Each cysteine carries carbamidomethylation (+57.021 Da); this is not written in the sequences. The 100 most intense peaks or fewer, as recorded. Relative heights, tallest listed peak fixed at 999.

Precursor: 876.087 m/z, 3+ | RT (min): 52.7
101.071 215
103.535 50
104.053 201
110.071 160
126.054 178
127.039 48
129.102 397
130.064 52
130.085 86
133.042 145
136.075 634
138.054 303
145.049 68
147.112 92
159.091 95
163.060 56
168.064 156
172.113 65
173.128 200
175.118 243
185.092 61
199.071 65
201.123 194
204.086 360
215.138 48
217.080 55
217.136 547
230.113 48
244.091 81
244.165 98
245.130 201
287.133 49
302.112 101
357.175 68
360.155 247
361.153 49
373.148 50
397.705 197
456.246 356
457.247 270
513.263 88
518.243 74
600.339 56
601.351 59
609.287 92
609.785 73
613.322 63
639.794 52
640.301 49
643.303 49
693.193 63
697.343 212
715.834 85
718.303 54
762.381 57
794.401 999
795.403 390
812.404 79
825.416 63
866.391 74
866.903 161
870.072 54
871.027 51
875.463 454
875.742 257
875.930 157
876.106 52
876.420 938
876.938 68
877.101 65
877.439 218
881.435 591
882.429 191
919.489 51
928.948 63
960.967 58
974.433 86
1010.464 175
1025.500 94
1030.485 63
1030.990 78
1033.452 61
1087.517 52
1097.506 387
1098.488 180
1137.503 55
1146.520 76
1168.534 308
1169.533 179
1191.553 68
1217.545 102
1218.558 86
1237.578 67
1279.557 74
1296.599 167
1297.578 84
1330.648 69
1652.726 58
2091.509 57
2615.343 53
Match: MIDWATQKNEIQASESPPSGPPDK
How sure: 99%
Other candidates: none close
Modifications: none
Matched intensity: 48%
From protein: Uncharacterized protein SPEM2 (SPEM2, Q0P670)
Location: 58-81
Protein's organism: Homo sapiens
Observed mass: 2625.239 Da
Order not shown by the fragments: M1-I2, W4-E10, P18-S19, P21-D23
Peak assignments: y1+ at 147.112; y4+ at 456.246; y5+ at 513.263; y7+ at 697.343; y8+ at 794.401; y8++ at 397.705; y9+ at 881.435; y10+ at 1010.464; y11+ at 1097.506; y12+ at 1168.534; y13+ at 1296.599; y22++ at 1191.553; b2+ at 245.130; b3+ at 360.155; b10+ at 1217.545; b10++ at 609.287; b11+ at 1330.648; y1-H2O+ at 129.102; y1-NH3+ at 130.085; y13-NH3+ at 1279.557; y13-H2O++ at 639.794; a2+ at 217.136; precursor-H2O+++ at 870.072; int(SP) at 185.092; int(SE-H2O) at 199.071; int(SE) at 217.080; int(TQ) at 230.113; int(NE) at 244.091; int(QAS) at 287.133; int(DW) at 302.112; int(NEI) at 357.175; int(DWA) at 373.148; immonium Q at 101.071; immonium M at 104.053; immonium W at 159.091; b10++ isotope at 609.785; y13-H2O++ isotope at 640.301; y8+ isotope at 795.403; y12+ isotope at 1169.533; b10+ isotope at 1218.558

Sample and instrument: The material is from Homo sapiens. Recorded for this sample: material: ejaculated spermatozoa. Enzymatic digestion was performed using trypsin. Note that fragmentation was by HCD.